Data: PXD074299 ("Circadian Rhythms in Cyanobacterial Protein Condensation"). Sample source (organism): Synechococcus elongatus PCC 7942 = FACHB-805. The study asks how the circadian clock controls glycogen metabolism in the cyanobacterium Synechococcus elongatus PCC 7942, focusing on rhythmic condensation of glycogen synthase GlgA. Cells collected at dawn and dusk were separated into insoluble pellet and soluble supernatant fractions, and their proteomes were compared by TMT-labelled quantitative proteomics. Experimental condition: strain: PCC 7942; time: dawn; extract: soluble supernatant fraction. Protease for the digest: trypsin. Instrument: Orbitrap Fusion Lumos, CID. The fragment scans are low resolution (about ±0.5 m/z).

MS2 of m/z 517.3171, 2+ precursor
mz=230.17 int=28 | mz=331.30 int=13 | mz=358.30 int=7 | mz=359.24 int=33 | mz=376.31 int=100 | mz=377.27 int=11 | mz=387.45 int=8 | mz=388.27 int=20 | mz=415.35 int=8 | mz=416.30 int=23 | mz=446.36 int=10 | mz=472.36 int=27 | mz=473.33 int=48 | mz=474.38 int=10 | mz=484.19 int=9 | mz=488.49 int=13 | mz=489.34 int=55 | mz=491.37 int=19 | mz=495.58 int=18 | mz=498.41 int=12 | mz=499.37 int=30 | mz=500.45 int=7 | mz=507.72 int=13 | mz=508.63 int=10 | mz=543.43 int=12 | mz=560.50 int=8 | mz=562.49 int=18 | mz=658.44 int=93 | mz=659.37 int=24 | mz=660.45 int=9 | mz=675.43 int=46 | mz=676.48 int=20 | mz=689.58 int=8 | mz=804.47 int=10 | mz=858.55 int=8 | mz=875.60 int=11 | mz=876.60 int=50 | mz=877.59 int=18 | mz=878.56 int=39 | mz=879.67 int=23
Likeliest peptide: ATGFPIAK[TMT6plex] [0.85]
Explained intensity: 34%
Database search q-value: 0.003
Source protein: Carbamoyl phosphate synthase large chain (carB, Q31QC6)
Organism: Synechococcus elongatus
Identified fragments: b3 = 230.17, y1-H2O = 358.30, b4-H2O or y1-NH3 = 359.24, y1 = 376.31, y3-NH3 = 543.43, y3 = 560.50, b7 = 658.44, b7 iso1 = 659.37, y5 = 804.47